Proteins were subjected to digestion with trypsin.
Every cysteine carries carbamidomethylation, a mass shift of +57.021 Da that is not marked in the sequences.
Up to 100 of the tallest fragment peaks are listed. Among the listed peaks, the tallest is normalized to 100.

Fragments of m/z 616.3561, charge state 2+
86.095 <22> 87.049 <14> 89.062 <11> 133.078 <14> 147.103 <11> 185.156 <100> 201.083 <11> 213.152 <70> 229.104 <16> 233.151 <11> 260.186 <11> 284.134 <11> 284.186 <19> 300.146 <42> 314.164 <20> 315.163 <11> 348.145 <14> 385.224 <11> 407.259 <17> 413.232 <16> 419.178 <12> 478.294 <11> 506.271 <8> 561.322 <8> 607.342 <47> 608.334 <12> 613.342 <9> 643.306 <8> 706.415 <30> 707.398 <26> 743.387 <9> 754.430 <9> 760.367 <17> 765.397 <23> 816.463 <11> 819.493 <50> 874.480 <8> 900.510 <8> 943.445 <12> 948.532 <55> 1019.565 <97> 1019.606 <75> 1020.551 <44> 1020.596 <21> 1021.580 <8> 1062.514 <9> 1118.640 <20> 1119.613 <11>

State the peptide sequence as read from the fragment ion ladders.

The precursor m/z of 616.3561 at charge 2+ translates to a neutral mass of 1230.698 Da.

y-ion ladder, read starting at the C-terminus, from H2O plus a proton (19.018):
y(n) 407.259: +388.241 = an unread stretch
y(n) 478.294: +71.035 = A
y(n) 607.342: +129.048 = E
y(n) 706.415: +99.073 = V
y(n) 819.493: +113.078 = L/I
y(n) 948.532: +129.039 = E
y(n) 1019.565: +71.033 = A
y(n) 1118.640: +99.075 = V
MH+ - last y ion: 113.06 = L/I

b-ion ladder, read starting at the N-terminus, from a single proton (1.007):
b(n) 413.232: +412.225 = an unread stretch
b(n) 754.430: +341.198 = an unread stretch

Reading, N- to C-terminus: LVAELVEA{388.241} (unresolved stretches are given as masses). Mass does not tell L from I, so L stands for either.

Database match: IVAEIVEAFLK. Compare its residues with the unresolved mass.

FLK accounts for the 388.241 gap (calc. 388.247).
Peptide mass: 1230.722 Da (calculated).

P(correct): 0.99
Labelled peaks:
86.095  imm. L/I
407.259  y(3)
413.232  b(4)
478.294  y(4)
607.342  y(5)
706.415  y(6)
754.430  b(7)
819.493  y(7)
948.532  y(8)
1019.565  y(9)
1118.640  y(10)